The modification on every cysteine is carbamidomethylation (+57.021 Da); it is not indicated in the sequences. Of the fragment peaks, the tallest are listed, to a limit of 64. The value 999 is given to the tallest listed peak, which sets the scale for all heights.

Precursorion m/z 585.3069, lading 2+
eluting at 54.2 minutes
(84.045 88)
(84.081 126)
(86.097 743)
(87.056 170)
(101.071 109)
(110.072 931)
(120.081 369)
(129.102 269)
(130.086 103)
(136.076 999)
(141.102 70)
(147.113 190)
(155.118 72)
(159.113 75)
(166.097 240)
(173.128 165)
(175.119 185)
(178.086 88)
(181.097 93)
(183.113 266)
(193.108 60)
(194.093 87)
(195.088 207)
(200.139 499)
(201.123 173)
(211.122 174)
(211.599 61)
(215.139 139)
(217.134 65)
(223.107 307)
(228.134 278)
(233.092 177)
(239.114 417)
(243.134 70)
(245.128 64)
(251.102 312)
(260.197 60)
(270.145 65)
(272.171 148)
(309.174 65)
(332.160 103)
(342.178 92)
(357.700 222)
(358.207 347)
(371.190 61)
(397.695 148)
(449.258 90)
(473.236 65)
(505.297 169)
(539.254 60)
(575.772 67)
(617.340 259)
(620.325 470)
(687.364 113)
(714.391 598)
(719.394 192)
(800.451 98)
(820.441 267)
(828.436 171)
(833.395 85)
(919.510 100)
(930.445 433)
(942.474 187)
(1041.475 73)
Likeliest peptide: YSVTVN(+0.98)GSTLK (0.98)
Mods: deamidation on N6 | Theoretical neutral mass: 1168.5976 Da | Precursor mass error: +1.4 ppm | Explained intensity: 35% | Measured neutral mass: 1168.599 Da | Order not shown by the fragments: Y1-S2, G7-T9
Fragment annotation: 84.081 immonium K-NH3 | 86.097 immonium L/I | 129.102 y1-H2O | 130.086 y1-NH3 | 136.076 immonium Y | 147.113 y1 | 223.107 a2 | 233.092 b2-H2O | 251.102 b2 | 260.197 y2 | 332.160 b3-H2O | 505.297 y5 | 620.325 y6 | 719.394 y7 | 820.441 y8 | 919.510 y9

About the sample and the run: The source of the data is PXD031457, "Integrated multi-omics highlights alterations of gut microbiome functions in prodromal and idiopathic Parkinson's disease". Experimental condition: organism: human gut metagenome; material: feces. Peptides were produced with trypsin as the protease. Spectrometer: Q Exactive HF.